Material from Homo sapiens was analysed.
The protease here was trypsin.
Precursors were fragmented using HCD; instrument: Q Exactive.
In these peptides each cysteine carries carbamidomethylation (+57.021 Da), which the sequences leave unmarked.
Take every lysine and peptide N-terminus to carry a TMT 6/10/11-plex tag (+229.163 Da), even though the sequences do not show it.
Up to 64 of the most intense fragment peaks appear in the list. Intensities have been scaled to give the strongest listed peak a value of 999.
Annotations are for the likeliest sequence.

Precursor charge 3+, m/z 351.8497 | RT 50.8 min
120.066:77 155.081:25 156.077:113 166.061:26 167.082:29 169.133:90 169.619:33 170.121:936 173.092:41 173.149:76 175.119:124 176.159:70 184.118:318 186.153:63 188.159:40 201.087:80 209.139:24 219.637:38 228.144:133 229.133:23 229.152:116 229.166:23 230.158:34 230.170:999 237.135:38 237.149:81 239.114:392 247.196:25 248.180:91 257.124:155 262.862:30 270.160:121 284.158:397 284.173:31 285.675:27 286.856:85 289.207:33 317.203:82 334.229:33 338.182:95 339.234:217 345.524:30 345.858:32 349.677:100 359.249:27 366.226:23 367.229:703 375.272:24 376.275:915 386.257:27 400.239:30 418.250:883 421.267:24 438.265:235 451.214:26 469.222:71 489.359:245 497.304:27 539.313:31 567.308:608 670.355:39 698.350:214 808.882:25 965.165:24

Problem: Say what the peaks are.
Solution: 120.066 y1 +T, 257.124 y2 +H, 367.229 b1 +H, 184.118 b1^2, 438.265 b2 +A, 219.637 b2^2, 567.308 b3 +E, 284.158 b3^2, 698.350 b4 +M, 349.677 b4^2, 239.114 y2-H2O, 338.182 y3-H2O, 469.222 y4-H2O, 339.234 a1, 539.313 a3, 670.355 a4, 230.170 cleaved tag

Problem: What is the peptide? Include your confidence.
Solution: HAEMVHT 0.95

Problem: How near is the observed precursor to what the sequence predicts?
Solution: By calculation the m/z is 351.8498, which means an error of -0.3 ppm.

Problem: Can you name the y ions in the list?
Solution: y1 and y2.

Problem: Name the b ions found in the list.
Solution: b1, b2, b3 and b4.